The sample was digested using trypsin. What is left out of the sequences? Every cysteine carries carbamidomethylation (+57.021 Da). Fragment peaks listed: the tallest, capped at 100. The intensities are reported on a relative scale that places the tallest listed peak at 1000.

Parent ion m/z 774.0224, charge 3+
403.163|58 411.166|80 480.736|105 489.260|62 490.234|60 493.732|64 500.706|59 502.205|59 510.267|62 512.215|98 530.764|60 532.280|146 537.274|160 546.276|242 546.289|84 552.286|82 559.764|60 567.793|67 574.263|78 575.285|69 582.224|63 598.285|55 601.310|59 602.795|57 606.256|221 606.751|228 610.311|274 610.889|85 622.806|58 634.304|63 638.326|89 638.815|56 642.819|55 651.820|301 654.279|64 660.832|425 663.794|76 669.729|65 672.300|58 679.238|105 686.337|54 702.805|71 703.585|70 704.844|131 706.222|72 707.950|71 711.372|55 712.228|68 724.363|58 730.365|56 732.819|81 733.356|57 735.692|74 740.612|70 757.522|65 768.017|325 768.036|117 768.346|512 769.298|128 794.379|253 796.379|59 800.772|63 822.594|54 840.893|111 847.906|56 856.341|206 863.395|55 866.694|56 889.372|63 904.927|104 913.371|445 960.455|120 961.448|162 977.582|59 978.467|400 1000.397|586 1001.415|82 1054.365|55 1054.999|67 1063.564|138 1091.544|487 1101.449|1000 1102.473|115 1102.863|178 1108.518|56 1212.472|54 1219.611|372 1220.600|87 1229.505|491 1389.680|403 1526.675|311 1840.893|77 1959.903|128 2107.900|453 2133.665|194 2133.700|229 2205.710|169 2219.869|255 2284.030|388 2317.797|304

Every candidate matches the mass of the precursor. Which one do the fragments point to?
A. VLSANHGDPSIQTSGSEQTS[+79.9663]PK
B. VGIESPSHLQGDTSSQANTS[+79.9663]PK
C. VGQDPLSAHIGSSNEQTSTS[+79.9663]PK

Option: A; peptide: VLSANHGDPSIQTSGSEQTS[+79.9663]PK. b and y ions matched in the spectrum: 19 for A, 6 for B and 4 for C.

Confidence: highly likely
Identified fragments:
- 1101.449: y(10)
- 1000.397: y(9)
- 768.346: parent-NH3 3+
- 1229.505: y(11)
- 1091.544: b(11)
- 2107.900: y(20)
- 913.371: y(8)
- 660.832: b(13) 2+
- 1389.680: b(14)-H2O
- 978.467: b(10)
- 1219.611: b(12)
- 768.017: parent-H2O 3+
- 1526.675: y(14)
- 651.820: b(13)-H2O 2+
- 610.311: b(12) 2+
- 794.379: b(8)
- 546.276: b(11) 2+
- 606.751: y(11)-NH3 2+
- 606.256: y(11)-H2O 2+
- 856.341: y(7)
- 961.448: b(10)-NH3
- 537.274: b(11)-H2O 2+
- 960.455: b(10)-H2O
- 1102.473: y(21)-NH3 2+
- 840.893: b(17) 2+
- 480.736: b(10)-H2O 2+
- 904.927: b(18) 2+
- 512.215: y(4)
- 411.166: y(3)
- 601.310: b(12)-H2O 2+
- 500.706: y(9) 2+
- 622.806: y(12)-H3PO4 2+
- 1212.472: y(11)-NH3